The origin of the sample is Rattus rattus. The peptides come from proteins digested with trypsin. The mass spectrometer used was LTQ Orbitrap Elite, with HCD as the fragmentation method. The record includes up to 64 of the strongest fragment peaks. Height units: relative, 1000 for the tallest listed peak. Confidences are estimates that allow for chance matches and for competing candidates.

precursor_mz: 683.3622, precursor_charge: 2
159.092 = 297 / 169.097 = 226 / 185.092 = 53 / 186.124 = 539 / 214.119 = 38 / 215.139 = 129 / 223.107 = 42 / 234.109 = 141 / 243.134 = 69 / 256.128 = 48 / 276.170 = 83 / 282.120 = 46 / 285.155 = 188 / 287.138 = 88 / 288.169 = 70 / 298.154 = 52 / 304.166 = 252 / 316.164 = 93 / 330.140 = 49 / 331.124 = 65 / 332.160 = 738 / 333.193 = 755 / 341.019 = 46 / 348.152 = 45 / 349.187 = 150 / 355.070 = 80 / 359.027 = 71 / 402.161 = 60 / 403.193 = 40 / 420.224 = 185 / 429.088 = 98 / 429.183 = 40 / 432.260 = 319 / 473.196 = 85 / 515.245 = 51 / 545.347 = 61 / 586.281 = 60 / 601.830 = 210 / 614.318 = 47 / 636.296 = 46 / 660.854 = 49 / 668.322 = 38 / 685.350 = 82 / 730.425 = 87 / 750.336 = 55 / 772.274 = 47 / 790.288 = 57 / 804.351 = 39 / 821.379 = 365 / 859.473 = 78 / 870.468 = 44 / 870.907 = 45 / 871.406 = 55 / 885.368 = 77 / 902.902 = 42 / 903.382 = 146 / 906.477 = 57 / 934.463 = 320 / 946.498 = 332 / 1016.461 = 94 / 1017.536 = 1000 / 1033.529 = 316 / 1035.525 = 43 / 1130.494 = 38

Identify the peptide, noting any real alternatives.
#1 YK(cam)ASENAIVWK (0.85)
#2 other (0.15)

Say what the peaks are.
ion	m/z
y2	333.193
y3	432.260
y4	545.347
y6	730.425
y7	859.473
y8	946.498
y9	1017.536
y10 2+	601.830
b2	349.187
b3	420.224
b5	636.296
b6	750.336
b7	821.379
b8	934.463
b9	1033.529
y2-NH3	316.164
b2-NH3	332.160
b3-NH3	403.193
b7-NH3	804.351
int. SEN	331.124
int. ASEN	402.161
immonium W	159.092

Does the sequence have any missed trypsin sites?
Missed sites: 0.